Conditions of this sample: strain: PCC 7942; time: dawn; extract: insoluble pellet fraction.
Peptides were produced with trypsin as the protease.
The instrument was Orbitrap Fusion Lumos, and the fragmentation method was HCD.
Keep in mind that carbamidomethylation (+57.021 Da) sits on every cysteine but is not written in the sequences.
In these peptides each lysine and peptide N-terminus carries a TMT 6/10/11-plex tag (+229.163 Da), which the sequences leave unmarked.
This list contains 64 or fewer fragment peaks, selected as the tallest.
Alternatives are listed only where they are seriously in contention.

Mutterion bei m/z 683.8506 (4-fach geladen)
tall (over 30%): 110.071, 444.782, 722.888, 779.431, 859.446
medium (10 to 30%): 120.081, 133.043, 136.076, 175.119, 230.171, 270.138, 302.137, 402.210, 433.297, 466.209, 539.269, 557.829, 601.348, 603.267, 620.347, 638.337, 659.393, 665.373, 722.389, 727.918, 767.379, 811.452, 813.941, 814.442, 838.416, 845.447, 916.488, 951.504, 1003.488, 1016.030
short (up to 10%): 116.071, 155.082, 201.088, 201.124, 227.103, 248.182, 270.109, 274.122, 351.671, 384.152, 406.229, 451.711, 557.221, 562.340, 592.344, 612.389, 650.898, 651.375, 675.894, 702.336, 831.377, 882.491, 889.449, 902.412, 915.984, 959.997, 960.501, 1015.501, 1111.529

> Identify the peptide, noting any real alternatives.
TAEKPESQDLCLAEVHGSM(ox)R - 0.99

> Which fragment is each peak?
110.071 [Imm-H], 133.043 [Imm-C(cam)], 175.119 [y1], 201.088 [internal AE], 227.103 [internal PE], 230.171 [intact tag], 270.138 [y5-CH4SO++], 274.122 [internal LC], 302.137 [y5++], 351.671 [y6++], 402.210 [y4-CH4SO], 444.782 [b4++], 451.711 [y8++], 466.209 [y4], 539.269 [y5-CH4SO], 557.221 [internal PESQD], 557.829 [b6++], 592.344 [b7-H2O++], 601.348 [b7++], 603.267 [y5], 638.337 [y6-CH4SO], 665.373 [b8++], 702.336 [y6], 722.888 [b9++], 767.379 [y7-CH4SO], 779.431 [b10++], 831.377 [y7], 838.416 [y8-CH4SO], 859.446 [b11++], 902.412 [y8], 915.984 [b12++], 916.488 [b12++ isotope], 951.504 [b13++], 1015.501 [y9], 1016.030 [b14++], 1111.529 [y10-CH4SO]

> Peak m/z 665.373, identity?
The ion observed at m/z 665.373 is b8++. It represents the first 8 residues (TAEKPESQ), charge 2+.

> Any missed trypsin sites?
No missed cleavages.

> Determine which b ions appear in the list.
b4, b6, b7, b8, b9, b10, b11, b12, b13 and b14.